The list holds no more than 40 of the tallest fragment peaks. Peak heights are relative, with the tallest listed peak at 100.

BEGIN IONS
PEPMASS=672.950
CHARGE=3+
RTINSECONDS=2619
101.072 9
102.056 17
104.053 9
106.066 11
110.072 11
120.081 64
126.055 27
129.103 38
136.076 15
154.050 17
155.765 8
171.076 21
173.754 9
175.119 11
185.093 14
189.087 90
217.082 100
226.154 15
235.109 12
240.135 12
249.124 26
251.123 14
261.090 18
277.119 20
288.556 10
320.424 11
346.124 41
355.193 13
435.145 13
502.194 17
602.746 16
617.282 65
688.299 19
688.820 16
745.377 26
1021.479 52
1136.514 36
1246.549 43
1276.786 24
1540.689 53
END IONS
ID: SEEMFEQDFEKPKEED
How sure: 90%
Explained intensity: 67% | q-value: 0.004 | Taxon: Homo sapiens | Order not fixed by the main ion series: S1-E2, F5-Q7, F9-E10, P12-D16
Fragment assignments: b2 217.08, a2 189.09, y5 617.28, imm F 120.08, y12 1540.69, y8 1021.48, y10-H2O 1246.55, b3 346.12, y9 1136.51, y6 745.38, internal FE-CO 249.12, internal FE 277.12, y11-H2O++ 688.30, internal EM 261.09, imm E 102.06, internal KP 226.15, imm M 104.05, imm Q 101.07

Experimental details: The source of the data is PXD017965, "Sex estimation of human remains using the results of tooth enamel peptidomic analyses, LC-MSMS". The sample was taken from Homo sapiens. Sample conditions: material: tooth enamel (archaeological remains). Digestion enzyme: none used. Which instrument? Q Exactive.